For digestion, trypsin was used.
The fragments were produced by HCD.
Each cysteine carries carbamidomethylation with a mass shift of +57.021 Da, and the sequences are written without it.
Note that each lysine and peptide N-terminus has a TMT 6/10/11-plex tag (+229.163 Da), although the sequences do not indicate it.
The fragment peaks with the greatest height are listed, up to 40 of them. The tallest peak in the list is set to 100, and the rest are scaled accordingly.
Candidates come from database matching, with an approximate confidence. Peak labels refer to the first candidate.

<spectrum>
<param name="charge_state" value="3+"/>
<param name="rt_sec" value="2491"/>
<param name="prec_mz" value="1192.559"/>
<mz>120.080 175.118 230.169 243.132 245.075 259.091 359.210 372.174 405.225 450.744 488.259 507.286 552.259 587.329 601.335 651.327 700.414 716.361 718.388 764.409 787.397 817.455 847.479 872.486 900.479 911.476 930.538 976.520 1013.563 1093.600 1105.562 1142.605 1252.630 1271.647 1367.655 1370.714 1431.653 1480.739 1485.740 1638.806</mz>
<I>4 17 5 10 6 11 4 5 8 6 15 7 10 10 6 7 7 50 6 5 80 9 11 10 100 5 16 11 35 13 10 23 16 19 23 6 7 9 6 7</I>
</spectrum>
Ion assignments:
  120.08 imm F
  175.12 y1
  230.17 tag ion
  243.13 internal EL
  245.08 internal DE
  259.09 internal EE
  359.21 b1
  372.17 internal IEE
  405.23 y3
  488.26 y4-CH4SO
  552.26 y4
  587.33 y5-CH4SO
  601.34 b3
  651.33 y5
  700.41 y6-CH4SO
  716.36 b4
  764.41 y6
  787.40 b5
  847.48 y7-CH4SO
  872.49 a6
  900.48 b6
  911.48 y7
  976.52 y8-CH4SO
  1013.56 b7
  1105.56 y9-CH4SO
  1142.61 b8
  1252.63 y10-CH4SO
  1271.65 b9
  1367.66 y11-CH4SO
  1370.71 b10
  1431.65 y11
  1480.74 y12-CH4SO
  1485.74 b11
  1638.81 y14-CH4SO
Likeliest peptide: EELDAIIEEVDEDGSGTIDFEEFLVM[Oxidation]MVR
Confidence in the match: fairly high, 90%
Alternatives: EELDAIIEEVDEDGSGTIDFEEFLVMM[Oxidation]VR, very low, 5%
These differ only in where the modification sits.
Formula: C152[13C]4H244N33[15N]O57S2
Calculated mass: 3574.6786 Da
Cleavages seen: 17 of 28
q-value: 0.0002
Neutral mass: 3574.655 Da
Order not fixed by the main ion series: E2-L3, E12-I18, D19-E22, M27-V28